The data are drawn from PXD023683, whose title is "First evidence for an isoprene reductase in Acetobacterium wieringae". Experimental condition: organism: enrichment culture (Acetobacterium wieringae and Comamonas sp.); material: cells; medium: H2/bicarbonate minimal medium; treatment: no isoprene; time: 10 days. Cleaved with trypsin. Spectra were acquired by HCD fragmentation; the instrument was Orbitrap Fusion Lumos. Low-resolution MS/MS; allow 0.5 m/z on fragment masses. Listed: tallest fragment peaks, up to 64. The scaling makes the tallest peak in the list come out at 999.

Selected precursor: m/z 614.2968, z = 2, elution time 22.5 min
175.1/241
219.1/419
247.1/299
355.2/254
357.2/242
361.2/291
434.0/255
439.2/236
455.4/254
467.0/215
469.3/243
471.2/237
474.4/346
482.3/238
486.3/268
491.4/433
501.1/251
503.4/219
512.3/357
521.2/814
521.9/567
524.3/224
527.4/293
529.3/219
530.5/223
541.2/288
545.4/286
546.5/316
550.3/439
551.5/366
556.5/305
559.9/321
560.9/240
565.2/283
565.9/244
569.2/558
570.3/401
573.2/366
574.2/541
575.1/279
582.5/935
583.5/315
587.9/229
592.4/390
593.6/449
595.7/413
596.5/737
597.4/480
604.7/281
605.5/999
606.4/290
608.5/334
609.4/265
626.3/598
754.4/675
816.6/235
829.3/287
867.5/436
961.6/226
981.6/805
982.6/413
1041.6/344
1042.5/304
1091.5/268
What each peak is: {"175.1": "y1", "219.1": "a2", "247.1": "b2", "361.2": "b3", "474.4": "b4", "491.4": "y8^2", "527.4": "b9^2", "569.2": "y4", "605.5": "precursor-H2O^2", "626.3": "y5", "754.4": "y6", "867.5": "y7", "981.6": "y8", "982.6": "y8 M+1"}
Match: M[+15.9949]VNLQGHEQR
P(correct): 0.99
Molecular formula: C49H82N18O17S
Error: -2.9 ppm
Intensity explained: 29%
Bonds covered: 6 of 9
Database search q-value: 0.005
Measured neutral mass: 1226.579 Da
Residues the ladder does not order: M1-V2, H7-Q9